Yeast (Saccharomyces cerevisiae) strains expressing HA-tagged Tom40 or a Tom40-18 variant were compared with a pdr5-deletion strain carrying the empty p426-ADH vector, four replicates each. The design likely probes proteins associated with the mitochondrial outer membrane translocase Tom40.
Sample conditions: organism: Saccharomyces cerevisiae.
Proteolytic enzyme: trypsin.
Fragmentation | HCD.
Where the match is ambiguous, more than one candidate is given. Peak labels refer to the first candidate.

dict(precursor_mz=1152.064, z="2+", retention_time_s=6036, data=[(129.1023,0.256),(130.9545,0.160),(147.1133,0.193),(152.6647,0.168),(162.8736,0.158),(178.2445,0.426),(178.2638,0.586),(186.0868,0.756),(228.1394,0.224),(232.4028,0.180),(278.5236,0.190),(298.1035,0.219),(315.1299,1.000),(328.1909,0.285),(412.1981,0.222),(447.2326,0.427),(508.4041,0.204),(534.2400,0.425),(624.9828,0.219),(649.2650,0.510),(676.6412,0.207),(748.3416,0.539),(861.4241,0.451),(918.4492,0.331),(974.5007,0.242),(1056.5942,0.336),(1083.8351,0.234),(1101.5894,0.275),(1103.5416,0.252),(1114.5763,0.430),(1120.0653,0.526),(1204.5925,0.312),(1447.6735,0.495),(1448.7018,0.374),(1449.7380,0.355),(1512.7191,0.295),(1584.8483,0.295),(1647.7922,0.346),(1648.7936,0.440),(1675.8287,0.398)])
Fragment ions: 129.1023 [y1-H2O], 147.1133 [y1], 186.0868 [b2], 298.1035 [b3-NH3], 315.1299 [b3], 534.2400 [y4], 649.2650 [y5], 748.3416 [y6], 861.4241 [y7], 974.5007 [y8], 1103.5416 [y9], 1204.5925 [y10], 1447.6735 [y12], 1647.7922 [y14], 1648.7936 [y14 isotope]
Best match: GQEIVESLNETELLVDEEEK
Match probability: 0.99
Modified residues: none
Formula: C97H159N23O41
Theoretical neutral mass: 2302.1064 Da
Intensity explained: 46%
Observed mass: 2302.113 Da
Residues whose order the peaks leave open: G1-Q2, I4-E6, S7-L8, N9-E10